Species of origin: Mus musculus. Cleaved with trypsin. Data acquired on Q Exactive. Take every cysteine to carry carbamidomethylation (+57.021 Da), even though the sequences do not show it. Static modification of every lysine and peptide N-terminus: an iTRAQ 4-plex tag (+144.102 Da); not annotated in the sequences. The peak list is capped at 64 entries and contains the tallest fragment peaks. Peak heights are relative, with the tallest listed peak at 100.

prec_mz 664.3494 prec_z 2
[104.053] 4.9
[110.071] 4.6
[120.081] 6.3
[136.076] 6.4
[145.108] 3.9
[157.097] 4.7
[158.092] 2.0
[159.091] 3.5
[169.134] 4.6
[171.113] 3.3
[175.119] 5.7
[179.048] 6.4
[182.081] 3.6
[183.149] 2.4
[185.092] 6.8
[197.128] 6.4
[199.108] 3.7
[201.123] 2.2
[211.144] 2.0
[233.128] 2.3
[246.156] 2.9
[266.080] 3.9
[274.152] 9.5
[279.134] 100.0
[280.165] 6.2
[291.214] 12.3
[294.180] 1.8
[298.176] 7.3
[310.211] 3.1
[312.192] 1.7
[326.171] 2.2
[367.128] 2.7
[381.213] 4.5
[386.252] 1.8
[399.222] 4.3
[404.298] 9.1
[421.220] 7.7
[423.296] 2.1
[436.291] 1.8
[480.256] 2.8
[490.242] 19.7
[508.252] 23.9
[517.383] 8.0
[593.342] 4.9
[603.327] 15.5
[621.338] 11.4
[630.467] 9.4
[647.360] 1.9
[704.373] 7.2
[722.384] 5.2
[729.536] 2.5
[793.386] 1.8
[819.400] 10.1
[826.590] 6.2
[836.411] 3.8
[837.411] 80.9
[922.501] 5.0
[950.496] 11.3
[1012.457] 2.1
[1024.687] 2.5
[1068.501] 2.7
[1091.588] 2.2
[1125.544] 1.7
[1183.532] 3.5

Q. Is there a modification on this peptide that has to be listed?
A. Negative.

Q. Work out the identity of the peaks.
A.
immonium F: 120.081
immonium Y: 136.076
tag ion: 145.108
internal-VP-CO: 169.134
y1: 182.081
internal-VP: 197.128
internal-SI: 201.123
a1: 246.156
b1: 274.152
y2: 279.134
internal-LVP: 310.211
b2: 421.220
a3: 480.256
b3-H2O: 490.242
b3: 508.252
a4: 593.342
b4-H2O: 603.327
b4: 621.338
b5-H2O: 704.373
b5: 722.384
b6-H2O: 819.400
b6: 837.411
a7: 922.501
b7: 950.496

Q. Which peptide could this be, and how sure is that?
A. EFSITDLVPY
Match confidence: very strong, 99%

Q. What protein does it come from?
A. Heat shock 70 kDa protein 4L (Hspa4l, P48722), residues 391 to 400.